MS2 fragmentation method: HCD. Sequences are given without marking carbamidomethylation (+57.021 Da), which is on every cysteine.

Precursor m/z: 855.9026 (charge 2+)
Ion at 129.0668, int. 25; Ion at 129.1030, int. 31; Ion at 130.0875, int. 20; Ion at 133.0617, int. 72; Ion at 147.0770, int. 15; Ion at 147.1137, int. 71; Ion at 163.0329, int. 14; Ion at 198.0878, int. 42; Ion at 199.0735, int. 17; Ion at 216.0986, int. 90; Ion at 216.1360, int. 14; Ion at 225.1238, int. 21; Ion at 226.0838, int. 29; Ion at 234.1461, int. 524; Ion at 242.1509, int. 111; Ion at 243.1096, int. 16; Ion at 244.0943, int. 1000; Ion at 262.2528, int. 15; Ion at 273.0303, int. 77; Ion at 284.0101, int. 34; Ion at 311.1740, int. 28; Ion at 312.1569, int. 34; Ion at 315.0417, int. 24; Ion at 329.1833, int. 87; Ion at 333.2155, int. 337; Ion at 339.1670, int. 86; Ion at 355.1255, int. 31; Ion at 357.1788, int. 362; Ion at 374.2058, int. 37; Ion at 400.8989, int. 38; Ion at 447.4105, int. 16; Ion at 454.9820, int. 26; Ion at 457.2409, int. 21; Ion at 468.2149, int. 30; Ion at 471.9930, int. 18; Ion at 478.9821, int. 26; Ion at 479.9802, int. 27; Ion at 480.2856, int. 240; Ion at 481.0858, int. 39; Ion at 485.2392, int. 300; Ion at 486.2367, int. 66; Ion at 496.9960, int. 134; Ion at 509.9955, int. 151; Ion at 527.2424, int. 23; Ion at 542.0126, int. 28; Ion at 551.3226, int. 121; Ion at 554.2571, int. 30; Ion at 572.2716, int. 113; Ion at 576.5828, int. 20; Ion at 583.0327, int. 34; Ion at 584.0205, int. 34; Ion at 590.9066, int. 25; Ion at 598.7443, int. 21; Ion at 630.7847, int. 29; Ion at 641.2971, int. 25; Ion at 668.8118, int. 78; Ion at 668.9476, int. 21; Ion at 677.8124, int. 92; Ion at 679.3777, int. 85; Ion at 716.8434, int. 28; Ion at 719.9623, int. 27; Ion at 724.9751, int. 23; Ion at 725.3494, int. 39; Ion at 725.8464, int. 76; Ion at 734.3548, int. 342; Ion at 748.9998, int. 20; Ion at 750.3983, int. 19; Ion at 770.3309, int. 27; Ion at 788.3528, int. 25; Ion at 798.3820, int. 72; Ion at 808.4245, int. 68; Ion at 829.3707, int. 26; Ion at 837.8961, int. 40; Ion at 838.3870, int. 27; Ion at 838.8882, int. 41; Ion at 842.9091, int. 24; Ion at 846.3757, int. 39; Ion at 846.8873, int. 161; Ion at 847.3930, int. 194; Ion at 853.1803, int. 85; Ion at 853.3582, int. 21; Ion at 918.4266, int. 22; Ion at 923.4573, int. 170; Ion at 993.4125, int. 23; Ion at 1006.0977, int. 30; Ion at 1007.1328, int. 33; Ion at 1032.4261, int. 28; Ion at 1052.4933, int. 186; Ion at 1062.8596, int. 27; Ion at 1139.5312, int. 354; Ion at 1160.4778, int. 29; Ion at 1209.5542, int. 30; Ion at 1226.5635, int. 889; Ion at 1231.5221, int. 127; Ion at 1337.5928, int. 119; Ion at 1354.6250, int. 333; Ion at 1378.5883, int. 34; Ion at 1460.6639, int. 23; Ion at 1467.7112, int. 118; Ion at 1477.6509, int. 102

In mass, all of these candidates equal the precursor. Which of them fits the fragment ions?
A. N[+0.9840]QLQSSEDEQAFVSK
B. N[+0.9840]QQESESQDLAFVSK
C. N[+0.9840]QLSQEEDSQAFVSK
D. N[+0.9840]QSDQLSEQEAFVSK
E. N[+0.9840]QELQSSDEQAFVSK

Answer A: N[+0.9840]QLQSSEDEQAFVSK. b and y ions matched in the spectrum: 26 for A, 13 for B, 20 for C, 14 for D and 18 for E.

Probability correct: 0.90
Could also be: NQ[+0.9840]LQSSEDEQAFVSK 0.10
Identified fragments for the leading candidate:
  244.0943 b2
  1226.5635 y11
  234.1461 y2
  357.1788 b3
  1139.5312 y10
  734.3548 y13²⁺
  333.2155 y3
  1354.6250 y12
  485.2392 b4
  480.2856 y4
  847.3930 prec-NH3²⁺
  1052.4933 y9
  923.4573 y8
  846.8873 prec-H2O²⁺
  1231.5221 b11
  551.3226 y5
  1337.5928 y12-NH3
  1467.7112 y13
  572.2716 b5
  242.1509 int QL
  1477.6509 b13
  677.8124 y12²⁺
  216.0986 a2
  329.1833 a3
  339.1670 b3-H2O
  679.3777 y6
  668.8118 y12-H2O²⁺
  725.8464 y13-NH3²⁺
  798.3820 y14²⁺
  147.1137 y1
  808.4245 y7
  725.3494 y13-H2O²⁺
  1378.5883 b12
  129.1030 y1-H2O
  554.2571 b5-H2O
  468.2149 b4-NH3
  226.0838 b2-H2O
  1160.4778 b10
  1032.4261 b9
  770.3309 b7-H2O
  641.2971 b6-H2O
  788.3528 b7
  457.2409 a4
  130.0875 y1-NH3
  216.1360 y2-H2O